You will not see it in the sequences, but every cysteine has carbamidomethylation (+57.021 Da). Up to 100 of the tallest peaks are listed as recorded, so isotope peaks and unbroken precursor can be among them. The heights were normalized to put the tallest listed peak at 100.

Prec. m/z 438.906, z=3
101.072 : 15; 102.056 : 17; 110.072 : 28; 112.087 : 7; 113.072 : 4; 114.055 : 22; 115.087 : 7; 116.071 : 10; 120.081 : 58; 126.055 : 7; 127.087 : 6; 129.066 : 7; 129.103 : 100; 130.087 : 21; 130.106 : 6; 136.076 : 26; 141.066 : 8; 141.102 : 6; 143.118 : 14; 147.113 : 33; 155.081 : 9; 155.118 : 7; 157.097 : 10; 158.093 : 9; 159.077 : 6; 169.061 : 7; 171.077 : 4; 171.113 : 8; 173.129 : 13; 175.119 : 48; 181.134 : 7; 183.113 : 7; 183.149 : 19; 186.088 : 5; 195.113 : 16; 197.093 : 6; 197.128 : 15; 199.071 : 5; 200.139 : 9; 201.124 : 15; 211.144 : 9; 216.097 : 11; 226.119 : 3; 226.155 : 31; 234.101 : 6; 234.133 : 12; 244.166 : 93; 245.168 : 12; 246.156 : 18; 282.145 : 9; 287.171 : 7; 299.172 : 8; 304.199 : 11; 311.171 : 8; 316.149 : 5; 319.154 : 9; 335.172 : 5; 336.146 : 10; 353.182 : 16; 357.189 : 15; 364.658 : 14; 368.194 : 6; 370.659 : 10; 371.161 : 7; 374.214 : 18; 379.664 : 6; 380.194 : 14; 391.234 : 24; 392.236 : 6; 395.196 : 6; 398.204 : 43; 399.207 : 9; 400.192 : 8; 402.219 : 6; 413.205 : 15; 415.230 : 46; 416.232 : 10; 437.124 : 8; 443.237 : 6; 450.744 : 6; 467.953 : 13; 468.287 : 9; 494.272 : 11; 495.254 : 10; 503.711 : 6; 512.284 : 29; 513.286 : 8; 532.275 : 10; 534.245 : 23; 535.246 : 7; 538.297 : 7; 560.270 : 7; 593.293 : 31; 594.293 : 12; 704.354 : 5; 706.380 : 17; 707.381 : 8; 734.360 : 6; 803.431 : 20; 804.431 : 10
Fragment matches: y1 +K 147.11 | y2 +P 244.17 | y3 +F 391.23 | y5 +SD 593.29 | y6 +L 706.38 | y7 +P 803.43 | y7++ 402.22 | y8++ +P 450.74 | b2 +KA 200.14 | b3 +S 287.17 | b4 +Q 415.23 | b5 +P 512.28 | y1-H2O 129.10 | y1-NH3 130.09 | y2-H2O 226.16 | b2-NH3 183.11 | b4-NH3 398.20 | b5-H2O 494.27 | b5-NH3 495.25 | int. LSD 316.15 | int. PLSD 413.21 | int. PLSDF 560.27 | imm Q 101.07 | imm F 120.08 | y1-H2O 13C 130.11 | y2 13C 245.17 | y3 13C 392.24 | b4-NH3 13C 399.21 | b4 13C 416.23 | b5 13C 513.29 | y5 13C 594.29 | y6 13C 707.38 | y7 13C 804.43
Peptide: KASQPPLSDFPK
Match confidence: very high
Modified residues: none
Elemental formula: C60H95N15O18
Bond coverage: 9 of 11
Measured neutral mass: 1313.696 Da

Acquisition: Organism: Homo sapiens. The sample: material: peripheral blood mononuclear cells; treatment: inflammatory stimulation plus dexamethasone; extract: nuclear proteins; method: Q Exactive LC-MS/MS. Proteins were proteolysed with trypsin. Fragment ions were generated by HCD.